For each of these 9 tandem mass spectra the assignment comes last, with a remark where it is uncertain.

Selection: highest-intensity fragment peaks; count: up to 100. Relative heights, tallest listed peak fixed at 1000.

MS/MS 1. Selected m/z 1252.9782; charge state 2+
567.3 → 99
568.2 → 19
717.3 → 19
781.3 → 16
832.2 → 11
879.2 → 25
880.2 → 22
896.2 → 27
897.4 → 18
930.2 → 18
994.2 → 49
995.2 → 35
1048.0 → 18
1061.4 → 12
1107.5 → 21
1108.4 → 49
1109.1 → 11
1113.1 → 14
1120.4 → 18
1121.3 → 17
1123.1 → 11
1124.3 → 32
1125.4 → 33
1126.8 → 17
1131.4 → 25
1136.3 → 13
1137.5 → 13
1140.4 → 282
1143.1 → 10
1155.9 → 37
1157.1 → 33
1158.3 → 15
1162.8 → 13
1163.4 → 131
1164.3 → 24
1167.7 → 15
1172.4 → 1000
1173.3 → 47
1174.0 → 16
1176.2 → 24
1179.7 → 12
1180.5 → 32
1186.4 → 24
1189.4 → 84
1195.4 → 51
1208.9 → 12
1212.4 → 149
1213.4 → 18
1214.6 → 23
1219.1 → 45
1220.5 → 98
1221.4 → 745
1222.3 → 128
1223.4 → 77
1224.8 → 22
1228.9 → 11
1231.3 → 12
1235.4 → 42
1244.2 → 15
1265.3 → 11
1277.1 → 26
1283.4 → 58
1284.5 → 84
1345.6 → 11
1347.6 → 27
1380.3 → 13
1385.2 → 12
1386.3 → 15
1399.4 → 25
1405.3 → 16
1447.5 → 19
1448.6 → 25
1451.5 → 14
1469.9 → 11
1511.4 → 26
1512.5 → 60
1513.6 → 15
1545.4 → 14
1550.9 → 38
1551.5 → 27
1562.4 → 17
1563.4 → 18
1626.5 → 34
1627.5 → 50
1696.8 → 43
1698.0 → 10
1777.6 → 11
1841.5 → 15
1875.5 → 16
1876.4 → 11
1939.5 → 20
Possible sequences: no peptide assigned

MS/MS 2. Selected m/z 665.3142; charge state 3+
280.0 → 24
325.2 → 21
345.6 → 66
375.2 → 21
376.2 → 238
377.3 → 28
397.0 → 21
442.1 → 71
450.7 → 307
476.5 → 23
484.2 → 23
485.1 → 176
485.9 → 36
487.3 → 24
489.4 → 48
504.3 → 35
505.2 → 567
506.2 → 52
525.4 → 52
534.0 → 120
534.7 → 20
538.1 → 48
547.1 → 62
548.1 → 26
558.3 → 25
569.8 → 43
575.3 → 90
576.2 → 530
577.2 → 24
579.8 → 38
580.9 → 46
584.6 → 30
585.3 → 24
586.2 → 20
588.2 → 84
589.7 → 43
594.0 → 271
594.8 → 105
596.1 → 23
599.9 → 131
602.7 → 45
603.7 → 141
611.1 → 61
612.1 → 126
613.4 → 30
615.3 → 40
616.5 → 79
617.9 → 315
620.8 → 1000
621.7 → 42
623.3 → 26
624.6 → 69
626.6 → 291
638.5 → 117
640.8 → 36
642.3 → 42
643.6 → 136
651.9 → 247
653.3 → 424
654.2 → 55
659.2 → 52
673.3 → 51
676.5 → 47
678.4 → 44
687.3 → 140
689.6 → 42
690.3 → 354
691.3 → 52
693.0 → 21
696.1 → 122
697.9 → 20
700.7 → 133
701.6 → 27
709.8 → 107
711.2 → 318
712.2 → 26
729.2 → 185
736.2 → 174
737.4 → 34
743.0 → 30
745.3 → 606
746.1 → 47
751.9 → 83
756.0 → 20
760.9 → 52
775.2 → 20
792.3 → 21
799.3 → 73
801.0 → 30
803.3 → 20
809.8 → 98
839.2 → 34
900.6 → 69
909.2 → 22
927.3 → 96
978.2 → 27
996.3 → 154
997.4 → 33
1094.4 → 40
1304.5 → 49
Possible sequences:
  [+229.1629]-SS[+79.9663]TGSPTS[+79.9663]PLNAEK[+229.1629], probability 0.55
  [+229.1629]-S[+79.9663]STGSPTS[+79.9663]PLNAEK[+229.1629], probability 0.35
Taxon: Homo sapiens
Explained peaks for the first candidate: 376.2 y1, 505.2 y2, 576.2 y3, 690.3 y4, 803.3 y5, 900.6 y6, 450.7 y6²⁺, 534.0 y7²⁺, 484.2 b2, 642.3 b4, 729.2 b5, 927.3 b7, 1094.4 b8, 596.1 b9²⁺, 1304.5 b10, 709.8 b11²⁺, 745.3 b12²⁺, 809.8 b13²⁺, 558.3 y3-H2O, 673.3 y4-NH3, 485.1 y7-H3PO4²⁺, 711.2 b5-H2O, 996.3 b8-H3PO4, 603.7 b10-H3PO4²⁺, 700.7 b11-H2O²⁺, 736.2 b12-H2O²⁺, 696.1 b12-H3PO4²⁺ or y11-H2O²⁺, 377.3 y1+i, 506.2 y2+i, 577.2 y3+i, 691.3 y4+i, 712.2 b5-H2O+i, 997.4 b8-H3PO4+i

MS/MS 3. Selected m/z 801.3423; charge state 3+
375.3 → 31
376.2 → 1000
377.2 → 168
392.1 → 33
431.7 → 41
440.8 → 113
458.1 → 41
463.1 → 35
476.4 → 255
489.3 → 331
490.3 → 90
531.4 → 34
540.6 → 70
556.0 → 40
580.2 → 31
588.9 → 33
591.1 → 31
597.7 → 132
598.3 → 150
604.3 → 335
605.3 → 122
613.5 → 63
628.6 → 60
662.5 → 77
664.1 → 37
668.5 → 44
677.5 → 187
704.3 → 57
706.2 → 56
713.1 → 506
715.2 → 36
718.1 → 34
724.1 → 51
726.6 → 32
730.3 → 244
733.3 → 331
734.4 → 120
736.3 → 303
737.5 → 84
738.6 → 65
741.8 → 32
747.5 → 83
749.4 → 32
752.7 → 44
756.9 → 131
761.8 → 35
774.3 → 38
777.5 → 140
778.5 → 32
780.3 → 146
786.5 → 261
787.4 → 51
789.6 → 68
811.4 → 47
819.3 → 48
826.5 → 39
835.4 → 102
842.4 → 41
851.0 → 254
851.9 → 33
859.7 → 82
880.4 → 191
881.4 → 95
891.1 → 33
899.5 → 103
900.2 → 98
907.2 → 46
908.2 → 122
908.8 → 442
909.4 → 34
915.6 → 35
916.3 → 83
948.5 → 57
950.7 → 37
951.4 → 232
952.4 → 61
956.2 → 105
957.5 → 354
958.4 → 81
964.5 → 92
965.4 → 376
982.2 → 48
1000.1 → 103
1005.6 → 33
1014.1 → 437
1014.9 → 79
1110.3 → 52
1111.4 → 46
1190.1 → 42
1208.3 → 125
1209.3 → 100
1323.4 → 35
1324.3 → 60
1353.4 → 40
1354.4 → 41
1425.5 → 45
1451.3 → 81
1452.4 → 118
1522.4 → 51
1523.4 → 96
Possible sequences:
  [+229.1629]-DIGS[+79.9663]EST[+79.9663]EDQAM[+15.9949]EDIK[+229.1629], probability 0.40
  [+229.1629]-DIGS[+79.9663]ES[+79.9663]TEDQAM[+15.9949]EDIK[+229.1629], probability 0.35
  [+229.1629]-DIGSES[+79.9663]T[+79.9663]EDQAM[+15.9949]EDIK[+229.1629], probability 0.20
Explained peaks for the first candidate: 376.2 y1, 489.3 y2, 604.3 y3, 733.3 y4, 880.4 y5, 440.8 y5²⁺, 951.4 y6, 476.4 y6²⁺, 597.7 y8²⁺, 1208.3 b8, 1323.4 b9, 1451.3 b10, 1522.4 b11, 761.8 b11²⁺, 835.4 b12²⁺, 900.2 b13²⁺, 957.5 b14²⁺, 1014.1 b15²⁺, 747.5 y11-H3PO4²⁺, 1110.3 b8-H3PO4, 1353.4 b10-H3PO4, 677.5 b10-H3PO4²⁺, 713.1 b11-H3PO4²⁺, 786.5 b12-H3PO4²⁺, 851.0 b13-H3PO4²⁺, 908.8 b14-H3PO4²⁺, 377.2 y1+i, 490.3 y2+i, 605.3 y3+i, 734.4 y4+i, 881.4 y5+i, 952.4 y6+i, 1111.4 b8-H3PO4+i, 1209.3 b8+i, 1354.4 b10-H3PO4+i

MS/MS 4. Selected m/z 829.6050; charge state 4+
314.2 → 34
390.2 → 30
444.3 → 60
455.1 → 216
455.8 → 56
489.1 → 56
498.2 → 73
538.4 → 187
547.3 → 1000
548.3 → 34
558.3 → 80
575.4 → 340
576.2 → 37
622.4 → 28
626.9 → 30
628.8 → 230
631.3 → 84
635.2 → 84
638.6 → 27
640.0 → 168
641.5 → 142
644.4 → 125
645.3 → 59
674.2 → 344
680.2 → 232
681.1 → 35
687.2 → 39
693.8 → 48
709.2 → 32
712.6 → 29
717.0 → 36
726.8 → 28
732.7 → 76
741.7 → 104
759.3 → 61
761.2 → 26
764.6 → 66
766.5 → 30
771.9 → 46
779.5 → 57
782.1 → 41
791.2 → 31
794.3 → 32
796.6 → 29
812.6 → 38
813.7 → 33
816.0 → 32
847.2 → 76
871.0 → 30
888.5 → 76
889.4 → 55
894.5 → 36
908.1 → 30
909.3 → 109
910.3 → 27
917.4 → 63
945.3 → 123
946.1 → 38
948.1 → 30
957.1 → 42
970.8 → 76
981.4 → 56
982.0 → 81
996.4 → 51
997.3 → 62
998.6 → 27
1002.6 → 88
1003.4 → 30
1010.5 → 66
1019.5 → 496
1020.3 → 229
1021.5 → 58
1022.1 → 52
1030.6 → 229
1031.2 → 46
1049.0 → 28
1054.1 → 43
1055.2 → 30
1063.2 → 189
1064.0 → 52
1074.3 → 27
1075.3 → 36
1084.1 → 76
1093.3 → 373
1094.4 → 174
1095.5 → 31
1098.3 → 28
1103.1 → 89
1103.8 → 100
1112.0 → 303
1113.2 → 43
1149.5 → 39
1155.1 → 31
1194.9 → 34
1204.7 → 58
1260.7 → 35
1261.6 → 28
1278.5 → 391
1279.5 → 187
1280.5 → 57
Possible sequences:
  [+229.1629]-TISIDENM[+15.9949]EPS[+79.9663]PTGDFYPSPSS[+79.9663]PAAGSR, probability 0.65
  [+229.1629]-TISIDENM[+15.9949]EPS[+79.9663]PTGDFYPSPS[+79.9663]SPAAGSR, probability 0.30
Taxon: Homo sapiens
Explained peaks for the first candidate: 390.2 y4, 909.3 y9, 455.1 y9²⁺, 996.4 y10, 1093.3 y11, 547.3 y11²⁺, 628.8 y12²⁺, 1019.5 y19²⁺, 644.4 b4, 759.3 b5, 1002.6 b7, 1149.5 b8, 575.4 b8²⁺, 1278.5 b9, 1030.6 b16²⁺, 1112.0 b17²⁺, 981.4 b16-H3PO4²⁺, 1063.2 b17-H3PO4²⁺, 1103.1 b17-H2O²⁺, 645.3 b4+i, 910.3 y9+i, 1003.4 b7+i, 1094.4 y11+i, 1279.5 b9+i

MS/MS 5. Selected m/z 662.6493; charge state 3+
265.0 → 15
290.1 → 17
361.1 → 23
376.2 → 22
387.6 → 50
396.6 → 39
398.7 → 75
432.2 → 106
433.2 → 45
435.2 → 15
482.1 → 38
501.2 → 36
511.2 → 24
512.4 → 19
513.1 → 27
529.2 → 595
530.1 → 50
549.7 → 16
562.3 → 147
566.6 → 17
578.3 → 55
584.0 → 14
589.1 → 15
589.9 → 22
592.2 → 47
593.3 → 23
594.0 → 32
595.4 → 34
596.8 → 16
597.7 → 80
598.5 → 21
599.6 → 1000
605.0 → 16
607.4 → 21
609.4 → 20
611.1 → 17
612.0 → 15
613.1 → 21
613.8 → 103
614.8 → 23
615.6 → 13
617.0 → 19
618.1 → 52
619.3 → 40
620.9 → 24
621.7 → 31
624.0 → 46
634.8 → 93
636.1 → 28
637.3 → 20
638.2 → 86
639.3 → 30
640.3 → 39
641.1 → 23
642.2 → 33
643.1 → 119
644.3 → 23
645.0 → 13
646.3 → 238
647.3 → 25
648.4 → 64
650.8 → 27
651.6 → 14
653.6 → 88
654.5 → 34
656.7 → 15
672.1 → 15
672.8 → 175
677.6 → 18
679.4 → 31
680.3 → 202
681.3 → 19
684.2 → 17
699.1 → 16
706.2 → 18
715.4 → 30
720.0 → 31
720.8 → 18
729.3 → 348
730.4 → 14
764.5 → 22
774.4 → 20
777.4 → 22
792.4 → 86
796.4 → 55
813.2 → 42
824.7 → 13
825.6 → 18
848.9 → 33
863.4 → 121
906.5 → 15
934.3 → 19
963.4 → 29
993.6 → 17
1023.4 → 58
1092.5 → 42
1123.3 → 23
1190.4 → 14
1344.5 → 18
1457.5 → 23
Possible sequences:
  [+229.1629]-SFQSLAC[+57.0215]S[+79.9663]PGLPAADR, probability 0.99
Modified residues: a TMT 6/10/11-plex tag on the N-terminus, carbamidomethylation on C7 and phosphorylation on S8 | Calculated monoisotopic mass: 1984.9281 Da | Backbone bonds with an ion: 11 of 15 | Taxon: Homo sapiens | Order not fixed by the main ion series: S1-Q3, P9-G10, D15-R16
Explained peaks: 361.1 y3, 432.2 y4, 529.2 y5, 796.4 y8, 398.7 y8²⁺, 963.4 y9, 482.1 y9²⁺, 562.3 y10²⁺, 597.7 y11²⁺, 592.2 b3, 679.4 b4, 792.4 b5, 863.4 b6, 1023.4 b7, 1190.4 b8, 1344.5 b10, 672.8 b10²⁺, 1457.5 b11, 729.3 b11²⁺, 848.9 b14²⁺, 511.2 y5-H2O, 513.1 y10-H3PO4²⁺, 1092.5 b8-H3PO4, 595.4 b9-H3PO4²⁺, 624.0 b10-H3PO4²⁺, 680.3 b11-H3PO4²⁺, 530.1 y5+i, 593.3 b3+i

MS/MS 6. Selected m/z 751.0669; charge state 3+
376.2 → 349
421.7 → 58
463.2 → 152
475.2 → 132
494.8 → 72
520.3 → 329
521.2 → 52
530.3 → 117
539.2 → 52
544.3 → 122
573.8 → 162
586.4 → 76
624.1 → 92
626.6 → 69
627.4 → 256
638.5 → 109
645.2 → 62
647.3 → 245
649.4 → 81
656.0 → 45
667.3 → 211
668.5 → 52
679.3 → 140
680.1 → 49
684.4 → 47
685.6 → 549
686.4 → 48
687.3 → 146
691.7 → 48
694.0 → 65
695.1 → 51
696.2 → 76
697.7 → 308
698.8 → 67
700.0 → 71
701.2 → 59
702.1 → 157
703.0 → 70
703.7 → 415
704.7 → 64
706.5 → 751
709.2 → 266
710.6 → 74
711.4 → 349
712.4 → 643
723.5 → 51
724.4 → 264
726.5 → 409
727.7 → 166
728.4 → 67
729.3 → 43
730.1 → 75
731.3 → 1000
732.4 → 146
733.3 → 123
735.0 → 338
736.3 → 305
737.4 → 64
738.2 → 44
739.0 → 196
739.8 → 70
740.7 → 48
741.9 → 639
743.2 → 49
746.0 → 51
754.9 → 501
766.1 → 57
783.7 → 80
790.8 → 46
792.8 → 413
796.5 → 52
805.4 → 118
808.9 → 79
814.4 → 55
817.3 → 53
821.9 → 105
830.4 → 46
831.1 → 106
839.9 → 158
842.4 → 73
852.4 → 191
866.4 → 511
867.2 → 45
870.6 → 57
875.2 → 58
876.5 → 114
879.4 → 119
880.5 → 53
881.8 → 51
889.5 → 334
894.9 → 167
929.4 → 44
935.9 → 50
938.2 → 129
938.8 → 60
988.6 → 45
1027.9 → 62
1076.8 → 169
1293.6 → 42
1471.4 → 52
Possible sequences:
  [+229.1629]-SRPFTVAASFQSTS[+79.9663]VK[+229.1629], probability 0.90
Modified residues: a TMT 6/10/11-plex tag on the N-terminus, phosphorylation on S14 and a TMT 6/10/11-plex tag on K16 | Calculated monoisotopic mass: 2250.1815 Da | Backbone bonds with an ion: 9 of 15 | Taxon: Homo sapiens | Order not fixed by the main ion series: S1-A7
Explained peaks: 376.2 y1, 475.2 y2, 830.4 y5, 988.6 b7, 530.3 b8²⁺, 573.8 b9²⁺, 1293.6 b10, 647.3 b10²⁺, 711.4 b11²⁺, 754.9 b12²⁺, 805.4 b13²⁺, 544.3 y3-H3PO4, 638.5 b10-H2O²⁺, 839.9 b14-H3PO4²⁺

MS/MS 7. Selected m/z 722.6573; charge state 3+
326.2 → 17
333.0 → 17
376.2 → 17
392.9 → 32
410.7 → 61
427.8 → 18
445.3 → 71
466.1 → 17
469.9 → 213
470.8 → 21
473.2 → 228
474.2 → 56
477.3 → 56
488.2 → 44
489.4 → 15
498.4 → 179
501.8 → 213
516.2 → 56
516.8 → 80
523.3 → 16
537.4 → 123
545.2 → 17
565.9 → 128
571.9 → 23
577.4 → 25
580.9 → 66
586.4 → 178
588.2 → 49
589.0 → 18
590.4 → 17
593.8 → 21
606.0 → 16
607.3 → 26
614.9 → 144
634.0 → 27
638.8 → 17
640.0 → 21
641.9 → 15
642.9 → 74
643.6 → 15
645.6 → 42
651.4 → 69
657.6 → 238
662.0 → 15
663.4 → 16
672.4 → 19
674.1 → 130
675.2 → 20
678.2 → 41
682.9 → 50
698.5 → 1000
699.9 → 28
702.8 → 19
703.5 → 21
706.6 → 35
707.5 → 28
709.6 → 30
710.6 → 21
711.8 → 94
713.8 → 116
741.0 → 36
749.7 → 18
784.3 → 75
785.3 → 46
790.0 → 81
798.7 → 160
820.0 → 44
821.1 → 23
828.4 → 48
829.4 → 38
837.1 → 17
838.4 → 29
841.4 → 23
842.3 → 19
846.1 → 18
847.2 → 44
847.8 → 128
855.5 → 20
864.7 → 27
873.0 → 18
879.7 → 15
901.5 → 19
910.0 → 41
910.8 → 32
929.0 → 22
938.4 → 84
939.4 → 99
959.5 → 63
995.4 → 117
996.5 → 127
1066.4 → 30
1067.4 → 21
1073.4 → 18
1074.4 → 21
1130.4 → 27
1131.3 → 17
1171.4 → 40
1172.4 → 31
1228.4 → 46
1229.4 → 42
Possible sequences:
  [+229.1629]-S[+79.9663]HSQAS[+79.9663]LAGPGPVDPSNR, probability 0.55
  [+229.1629]-SHS[+79.9663]QAS[+79.9663]LAGPGPVDPSNR, probability 0.40
Taxon: Homo sapiens
Explained peaks for the first candidate: 473.2 y4, 588.2 y5, 784.3 y7, 841.4 y8, 938.4 y9, 469.9 y9²⁺, 995.4 y10, 498.4 y10²⁺, 1066.4 y11, 674.1 y13²⁺, 1171.4 b8, 586.4 b8²⁺, 1228.4 b9, 614.9 b9²⁺, 790.0 b13²⁺, 847.8 b14²⁺, 939.4 b16²⁺, 996.5 b17²⁺, 516.2 b2-H2O, 445.3 b6-H3PO4²⁺, 501.8 b7-H3PO4²⁺, 537.4 b8-H3PO4²⁺, 1130.4 b9-H3PO4, 565.9 b9-H3PO4²⁺, 642.9 b11-H3PO4²⁺, 741.0 b13-H3PO4²⁺, 798.7 b14-H3PO4²⁺, 474.2 y4+i, 589.0 y5+i, 785.3 y7+i, 1067.4 y11+i, 1131.3 b9-H3PO4+i, 1172.4 b8+i, 1229.4 b9+i

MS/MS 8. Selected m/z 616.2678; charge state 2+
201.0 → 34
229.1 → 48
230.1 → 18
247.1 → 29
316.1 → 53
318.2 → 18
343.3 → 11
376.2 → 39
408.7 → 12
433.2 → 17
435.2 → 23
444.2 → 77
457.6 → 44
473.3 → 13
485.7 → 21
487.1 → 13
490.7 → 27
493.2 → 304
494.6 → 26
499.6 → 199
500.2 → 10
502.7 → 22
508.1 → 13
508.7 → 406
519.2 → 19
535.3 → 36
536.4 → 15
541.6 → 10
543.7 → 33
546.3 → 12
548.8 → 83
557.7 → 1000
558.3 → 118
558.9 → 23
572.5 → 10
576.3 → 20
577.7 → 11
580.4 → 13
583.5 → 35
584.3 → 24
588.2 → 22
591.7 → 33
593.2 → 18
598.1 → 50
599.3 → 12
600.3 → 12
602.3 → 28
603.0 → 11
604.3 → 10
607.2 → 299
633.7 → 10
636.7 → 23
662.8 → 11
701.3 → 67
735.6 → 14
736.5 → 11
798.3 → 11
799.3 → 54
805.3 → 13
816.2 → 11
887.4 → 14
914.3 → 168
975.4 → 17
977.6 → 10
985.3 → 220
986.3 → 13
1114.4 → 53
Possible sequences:
  [+229.1629]-S[+79.9663]DSSLDAEV, probability 0.75
  [+229.1629]-SDSS[+79.9663]LDAEV, probability 0.15
  [+229.1629]-SDS[+79.9663]SLDAEV, probability 0.05
Taxon: Homo sapiens
Explained peaks for the first candidate: 247.1 y2, 799.3 b5, 914.3 b6, 985.3 b7, 1114.4 b8, 229.1 y2-H2O, 588.2 b4-H3PO4, 701.3 b5-H3PO4, 887.4 b7-H3PO4, 508.7 b8-H3PO4²⁺, 607.2 prec-H2O²⁺, 986.3 b7+i

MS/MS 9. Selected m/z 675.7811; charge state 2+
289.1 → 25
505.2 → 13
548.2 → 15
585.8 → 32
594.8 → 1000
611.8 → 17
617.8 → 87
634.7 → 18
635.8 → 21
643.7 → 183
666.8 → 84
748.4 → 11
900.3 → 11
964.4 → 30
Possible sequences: unknown

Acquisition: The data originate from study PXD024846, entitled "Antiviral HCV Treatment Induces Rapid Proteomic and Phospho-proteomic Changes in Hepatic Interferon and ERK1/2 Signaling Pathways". In terms of species, the sample is from Homo sapiens. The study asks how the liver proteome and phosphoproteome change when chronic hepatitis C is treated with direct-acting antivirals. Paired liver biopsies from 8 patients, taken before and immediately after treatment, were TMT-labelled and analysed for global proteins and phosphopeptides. Recorded on Orbitrap Fusion. Fragment masses are of low resolution, good to about 0.5 m/z.